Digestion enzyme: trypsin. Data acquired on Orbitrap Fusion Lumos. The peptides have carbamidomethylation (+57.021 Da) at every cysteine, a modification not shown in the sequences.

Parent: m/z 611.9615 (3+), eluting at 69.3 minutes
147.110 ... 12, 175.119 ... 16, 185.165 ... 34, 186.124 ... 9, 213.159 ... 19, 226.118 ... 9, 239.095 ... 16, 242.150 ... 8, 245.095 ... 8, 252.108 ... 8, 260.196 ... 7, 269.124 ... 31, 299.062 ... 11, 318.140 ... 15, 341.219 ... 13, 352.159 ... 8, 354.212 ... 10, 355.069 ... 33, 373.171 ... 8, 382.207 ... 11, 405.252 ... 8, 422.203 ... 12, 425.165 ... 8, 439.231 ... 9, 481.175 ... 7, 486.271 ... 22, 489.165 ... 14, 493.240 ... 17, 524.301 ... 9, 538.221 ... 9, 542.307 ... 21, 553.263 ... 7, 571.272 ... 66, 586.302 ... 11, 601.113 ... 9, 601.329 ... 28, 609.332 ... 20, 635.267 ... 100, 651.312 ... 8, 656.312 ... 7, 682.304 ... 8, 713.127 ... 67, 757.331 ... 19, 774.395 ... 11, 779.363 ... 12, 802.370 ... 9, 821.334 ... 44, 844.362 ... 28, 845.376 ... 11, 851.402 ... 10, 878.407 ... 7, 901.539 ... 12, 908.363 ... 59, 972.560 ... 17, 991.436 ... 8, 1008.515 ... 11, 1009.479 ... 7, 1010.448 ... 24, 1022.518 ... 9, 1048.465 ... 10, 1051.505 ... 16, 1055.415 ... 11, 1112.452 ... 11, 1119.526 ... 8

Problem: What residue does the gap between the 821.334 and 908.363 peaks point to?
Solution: Delta = 87.029; match: serine (S) (residue mass 87.032).

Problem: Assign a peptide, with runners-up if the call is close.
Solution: IVQPGNLGFSGEPM[Oxidation]EDK (very strong)

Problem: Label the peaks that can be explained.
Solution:
* 635.267 = y_5
* 571.272 = y_5-CH4SO
* 908.363 = y_8
* 821.334 = y_7
* 185.165 = a_2
* 269.124 = internal PGN
* 844.362 = y_8-CH4SO
* 609.332 = b_6
* 757.331 = y_7-CH4SO
* 213.159 = b_2
* 318.140 = y_5++
* 489.165 = internal PM[Oxidation]ED
* 341.219 = b_3
* 382.207 = internal VQPG
* 1112.452 = y_10
* 439.231 = internal PGNLG
* 538.221 = y_4
* 991.436 = y_9-CH4SO
* 373.171 = y_3-H2O

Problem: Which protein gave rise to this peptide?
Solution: Protein FAM154B (g.17427, A0A1B6FNK7, Cuerna arida), residues 147 to 163.